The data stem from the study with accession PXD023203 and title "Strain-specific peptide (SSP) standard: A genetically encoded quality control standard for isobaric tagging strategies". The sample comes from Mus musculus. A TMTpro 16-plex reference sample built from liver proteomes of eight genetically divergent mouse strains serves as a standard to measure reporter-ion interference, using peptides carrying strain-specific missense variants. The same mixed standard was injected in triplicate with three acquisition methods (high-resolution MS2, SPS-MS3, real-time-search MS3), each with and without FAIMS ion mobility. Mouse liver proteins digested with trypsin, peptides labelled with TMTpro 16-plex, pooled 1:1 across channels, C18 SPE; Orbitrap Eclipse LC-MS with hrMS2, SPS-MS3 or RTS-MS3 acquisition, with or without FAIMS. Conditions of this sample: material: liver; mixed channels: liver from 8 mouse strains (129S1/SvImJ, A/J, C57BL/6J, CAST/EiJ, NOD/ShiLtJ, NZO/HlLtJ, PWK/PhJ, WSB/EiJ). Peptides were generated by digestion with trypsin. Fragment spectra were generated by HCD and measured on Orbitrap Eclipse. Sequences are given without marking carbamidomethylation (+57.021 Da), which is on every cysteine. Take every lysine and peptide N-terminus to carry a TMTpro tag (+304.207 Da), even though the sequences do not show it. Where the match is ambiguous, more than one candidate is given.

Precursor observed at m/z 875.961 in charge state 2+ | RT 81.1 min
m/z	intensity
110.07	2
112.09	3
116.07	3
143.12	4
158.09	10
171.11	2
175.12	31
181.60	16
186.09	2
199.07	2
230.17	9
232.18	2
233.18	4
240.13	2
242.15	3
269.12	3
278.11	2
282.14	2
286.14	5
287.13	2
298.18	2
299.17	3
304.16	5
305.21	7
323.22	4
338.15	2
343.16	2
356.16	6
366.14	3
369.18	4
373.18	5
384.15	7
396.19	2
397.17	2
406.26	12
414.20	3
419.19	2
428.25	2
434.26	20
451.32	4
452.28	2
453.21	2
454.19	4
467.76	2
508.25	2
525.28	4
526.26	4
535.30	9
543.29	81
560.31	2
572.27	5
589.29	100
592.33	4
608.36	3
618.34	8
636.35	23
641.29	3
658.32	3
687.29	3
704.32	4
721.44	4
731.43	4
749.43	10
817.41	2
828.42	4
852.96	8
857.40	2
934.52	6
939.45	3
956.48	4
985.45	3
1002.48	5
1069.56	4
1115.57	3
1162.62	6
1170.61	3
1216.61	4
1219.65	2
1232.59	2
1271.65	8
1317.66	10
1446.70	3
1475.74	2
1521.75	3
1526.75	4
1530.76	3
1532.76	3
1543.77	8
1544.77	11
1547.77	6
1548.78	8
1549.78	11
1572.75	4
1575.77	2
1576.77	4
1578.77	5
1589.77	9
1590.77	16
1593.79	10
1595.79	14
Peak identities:
175.12 y1 +R
304.16 y2 +E
419.19 y3 +S[Formyl]
589.29 y5 +GL
704.32 y6 +D
817.41 y7 +L
1002.48 y9 +QG
1115.57 y10 +I
1216.61 y11 +T
1317.66 y12 +T
434.26 b1 +E
535.30 b2 +T
636.35 b3 +T
749.43 b4 +I
934.52 b6 +QG
1162.62 b8 +LD
1219.65 b9 +G
158.09 y1-NH3
287.13 y2-NH3
572.27 y5-NH3
687.29 y6-NH3
857.40 y8-NH3
985.45 y9-NH3
618.34 b3-H2O
731.43 b4-H2O
406.26 a1
608.36 a3
721.44 a4
143.12 int. GL-CO
171.11 int. GL
186.09 int. QG
242.15 int. IQ
286.14 int. GLD
299.17 int. IQG
343.16 int. GLDG
414.20 int. QGLD
112.09 R-NH3 immonium
305.21 tag ion
Ranking:
1. ETTIQGLDGLS[Formyl]ER (90%)
Mods: formylation on S11
Elemental formula: C67[13C]7H124N18[15N]2O28
Calculated mass: 1749.9069 Da
Explained intensity: 48%
Backbone bonds with an ion: 11 of 12
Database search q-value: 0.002
Protein: Fructose-bisphosphate aldolase B (Aldob, Q91Y97)
Residues: 122-134
Taxon: Mus musculus
Measured neutral mass: 1749.907 Da
Order not fixed by the main ion series: Q5-G6